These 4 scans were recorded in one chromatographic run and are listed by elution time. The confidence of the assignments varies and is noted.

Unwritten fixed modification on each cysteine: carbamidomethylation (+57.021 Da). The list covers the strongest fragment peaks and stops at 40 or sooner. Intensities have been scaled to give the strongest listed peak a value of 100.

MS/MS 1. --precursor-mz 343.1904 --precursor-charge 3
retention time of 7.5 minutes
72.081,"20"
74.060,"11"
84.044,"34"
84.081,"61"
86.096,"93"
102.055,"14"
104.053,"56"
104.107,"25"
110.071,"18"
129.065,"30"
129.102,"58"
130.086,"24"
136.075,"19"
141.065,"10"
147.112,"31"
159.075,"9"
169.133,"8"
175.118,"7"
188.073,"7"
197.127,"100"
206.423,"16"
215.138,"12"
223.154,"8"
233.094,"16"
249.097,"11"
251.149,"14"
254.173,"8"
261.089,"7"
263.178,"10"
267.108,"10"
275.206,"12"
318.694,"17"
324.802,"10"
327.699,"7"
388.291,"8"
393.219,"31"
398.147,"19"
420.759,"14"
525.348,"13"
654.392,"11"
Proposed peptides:
1) EIMEHIKK [0.99]
Mods: none
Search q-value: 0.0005
Precursor neutral mass: 1026.549 Da
Residues the ladder does not order: E1-I2
Peak annotations:
74.060 y1^2+
84.044 imm. E-H2O
84.081 imm. K-NH3
86.096 imm. L/I
102.055 a1
104.053 imm. M
110.071 imm. H
129.102 y1-H2O
130.086 y1-NH3
147.112 y1
215.138 a2
223.154 internal HI-CO
233.094 internal ME-CO
249.097 internal EH-H2O
251.149 internal HI
261.089 internal ME
263.178 y4^2+
267.108 internal EH
275.206 y2
318.694 y5-H2O^2+
327.699 y5^2+
388.291 y3
393.219 y6^2+
398.147 internal MEH
525.348 y4
654.392 y5

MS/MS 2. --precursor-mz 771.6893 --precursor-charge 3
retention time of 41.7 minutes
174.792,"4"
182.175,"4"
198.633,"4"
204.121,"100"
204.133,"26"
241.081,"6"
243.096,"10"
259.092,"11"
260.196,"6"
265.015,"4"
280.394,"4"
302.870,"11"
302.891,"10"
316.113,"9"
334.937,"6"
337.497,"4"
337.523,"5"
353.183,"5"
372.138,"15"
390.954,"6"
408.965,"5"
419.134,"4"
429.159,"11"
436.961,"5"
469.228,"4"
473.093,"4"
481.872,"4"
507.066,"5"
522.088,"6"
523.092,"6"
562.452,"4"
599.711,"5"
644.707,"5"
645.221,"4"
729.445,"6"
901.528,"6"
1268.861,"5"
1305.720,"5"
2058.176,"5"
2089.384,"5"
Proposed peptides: no confident match
Precursor neutral mass: 2312.046 Da

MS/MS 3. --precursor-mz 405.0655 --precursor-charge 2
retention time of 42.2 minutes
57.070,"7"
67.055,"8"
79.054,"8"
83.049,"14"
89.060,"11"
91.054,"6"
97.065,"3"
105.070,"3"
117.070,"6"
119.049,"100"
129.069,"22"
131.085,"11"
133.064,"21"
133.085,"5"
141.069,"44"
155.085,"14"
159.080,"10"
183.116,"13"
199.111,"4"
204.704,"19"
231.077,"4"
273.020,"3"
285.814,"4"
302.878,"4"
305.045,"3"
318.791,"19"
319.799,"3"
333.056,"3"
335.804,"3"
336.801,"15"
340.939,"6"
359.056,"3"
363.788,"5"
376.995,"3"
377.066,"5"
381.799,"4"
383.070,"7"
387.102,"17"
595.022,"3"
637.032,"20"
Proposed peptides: no reliable match
Precursor neutral mass: 808.116 Da

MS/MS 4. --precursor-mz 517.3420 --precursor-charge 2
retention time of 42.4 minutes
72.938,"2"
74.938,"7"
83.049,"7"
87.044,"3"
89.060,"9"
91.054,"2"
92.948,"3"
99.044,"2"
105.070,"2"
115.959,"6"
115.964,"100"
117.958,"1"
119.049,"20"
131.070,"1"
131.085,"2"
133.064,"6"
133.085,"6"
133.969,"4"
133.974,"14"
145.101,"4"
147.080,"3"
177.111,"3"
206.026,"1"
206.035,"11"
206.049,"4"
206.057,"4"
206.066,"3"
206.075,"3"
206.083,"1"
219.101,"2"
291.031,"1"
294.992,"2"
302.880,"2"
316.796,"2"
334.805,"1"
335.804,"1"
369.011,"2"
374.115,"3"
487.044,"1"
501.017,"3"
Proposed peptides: no confident match
Precursor neutral mass: 1032.669 Da

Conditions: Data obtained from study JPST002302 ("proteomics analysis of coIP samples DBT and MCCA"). The sample was sourced from Mus musculus. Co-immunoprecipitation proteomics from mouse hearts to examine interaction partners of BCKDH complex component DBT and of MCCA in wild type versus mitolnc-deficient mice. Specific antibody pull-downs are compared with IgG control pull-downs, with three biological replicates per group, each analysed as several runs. Conditions of this sample: genotype: wild type; treatment: anti-DBT antibody pull-down. enzyme=trypsin. Fragmentation: HCD; instrument: Q Exactive.